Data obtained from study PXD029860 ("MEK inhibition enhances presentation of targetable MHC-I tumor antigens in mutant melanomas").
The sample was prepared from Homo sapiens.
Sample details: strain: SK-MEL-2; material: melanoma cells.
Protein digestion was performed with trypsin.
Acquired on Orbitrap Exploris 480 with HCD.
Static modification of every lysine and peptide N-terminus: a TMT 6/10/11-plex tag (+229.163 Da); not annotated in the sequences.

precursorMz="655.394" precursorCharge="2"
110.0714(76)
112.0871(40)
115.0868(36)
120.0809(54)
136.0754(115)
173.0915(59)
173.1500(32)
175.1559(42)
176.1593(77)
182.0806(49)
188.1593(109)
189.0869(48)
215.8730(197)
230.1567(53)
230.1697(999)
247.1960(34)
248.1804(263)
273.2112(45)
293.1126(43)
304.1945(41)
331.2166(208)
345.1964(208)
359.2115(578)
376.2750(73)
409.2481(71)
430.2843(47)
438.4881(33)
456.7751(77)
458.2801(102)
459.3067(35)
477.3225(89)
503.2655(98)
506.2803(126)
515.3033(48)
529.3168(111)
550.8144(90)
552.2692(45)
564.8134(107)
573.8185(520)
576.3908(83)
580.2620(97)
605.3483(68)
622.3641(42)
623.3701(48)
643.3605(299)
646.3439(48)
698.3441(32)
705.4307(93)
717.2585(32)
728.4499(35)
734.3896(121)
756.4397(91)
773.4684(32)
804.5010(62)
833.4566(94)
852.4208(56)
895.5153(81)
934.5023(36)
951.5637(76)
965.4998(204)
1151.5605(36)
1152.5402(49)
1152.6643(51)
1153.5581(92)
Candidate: EFVEVTK
Confidence: near certain
Modified residues: only the fixed ones | Calculated mass: 1308.7695 Da | Bonds covered: 6 of 6 | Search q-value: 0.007 | Neutral mass: 1308.773 Da | Termini: one end was not made by the enzyme
Assigned peaks: 376.2750 = y1 | 477.3225 = y2 | 576.3908 = y3 | 705.4307 = y4 | 804.5010 = y5 | 951.5637 = y6 | 359.2115 = b1 | 506.2803 = b2 | 605.3483 = b3 | 734.3896 = b4 | 833.4566 = b5 | 934.5023 = b6 | 459.3067 = y2-H2O | 331.2166 = a1 | 120.0809 = Imm-F | 230.1697 = intact tag